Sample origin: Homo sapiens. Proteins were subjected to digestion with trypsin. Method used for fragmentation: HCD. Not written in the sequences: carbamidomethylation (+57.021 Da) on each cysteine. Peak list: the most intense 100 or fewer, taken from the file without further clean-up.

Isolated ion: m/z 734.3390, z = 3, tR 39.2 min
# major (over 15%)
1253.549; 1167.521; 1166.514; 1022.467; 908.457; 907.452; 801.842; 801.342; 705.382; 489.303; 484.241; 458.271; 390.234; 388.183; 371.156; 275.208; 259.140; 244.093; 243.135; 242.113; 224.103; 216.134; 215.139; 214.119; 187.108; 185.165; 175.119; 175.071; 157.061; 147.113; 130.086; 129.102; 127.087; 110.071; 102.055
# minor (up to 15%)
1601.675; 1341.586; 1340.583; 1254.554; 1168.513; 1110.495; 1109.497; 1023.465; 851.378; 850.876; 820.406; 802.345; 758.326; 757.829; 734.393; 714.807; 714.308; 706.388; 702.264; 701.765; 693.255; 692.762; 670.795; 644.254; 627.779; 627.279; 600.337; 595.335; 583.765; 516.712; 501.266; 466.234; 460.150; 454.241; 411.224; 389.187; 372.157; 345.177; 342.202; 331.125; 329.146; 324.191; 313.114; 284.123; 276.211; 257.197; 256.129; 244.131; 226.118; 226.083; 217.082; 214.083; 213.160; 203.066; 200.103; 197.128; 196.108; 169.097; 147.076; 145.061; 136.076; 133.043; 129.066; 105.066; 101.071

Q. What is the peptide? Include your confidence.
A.
- (carb)-SKELVSSSSSGSDSDSEVDKK [98%]

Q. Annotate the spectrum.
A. y1-H2O 129.102 | b2-NH3 242.113 | b3-NH3 371.156 | b3 388.183 | b2 259.140 | y2 275.208 | internal EL 243.135 | y1 147.113 | y11 1166.514 | y6 705.382 | y16++ 801.342 | internal EL-CO 215.139 | internal SS 175.071 | y3 390.234 | y16++ 13C 801.842 | y9 1022.467 | y12 1253.549 | internal LV-CO 185.165 | b4-NH3 484.241 | internal SS-H2O 157.061 | y4 489.303 | y11 13C 1167.521 | immonium E 102.055 | internal DK-CO 216.134 | y1-NH3 130.086 | y3-NH3++ 187.108 | y12 13C 1254.554 | b3-NH3 13C 372.157 | b4 501.266 | y10 1109.497 | y13 1340.583 | y13++ 670.795 | internal SS-CO 147.076 | y15++ 757.829 | internal LV 213.160 | y14++ 714.308 | y7 820.406 | y16++ 13C2 802.345 | y15++ 13C 758.326 | b3 13C 389.187 | y9 13C 1023.465 | internal DK 244.131 | y6 13C 706.388 | y17++ 850.876 | y11++ 583.765 | internal ELV-H2O 324.191 | y12++ 627.279 | y13 13C 1341.586 | y2-H2O 257.197 | internal ELV 342.202 | b5 600.337 | y16 1601.675 | internal SD 203.066 | internal SE 217.082 | y17++ 13C 851.378 | internal SG 145.061 | y10 13C 1110.495 | y2 13C 276.211 | y12++ 13C 627.779 | y14++ 13C 714.807

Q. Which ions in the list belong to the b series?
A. b2, b3, b4 and b5.

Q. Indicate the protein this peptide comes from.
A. Activated RNA polymerase II transcriptional coactivator p15 (SUB1, P53999), residues 4 to 24.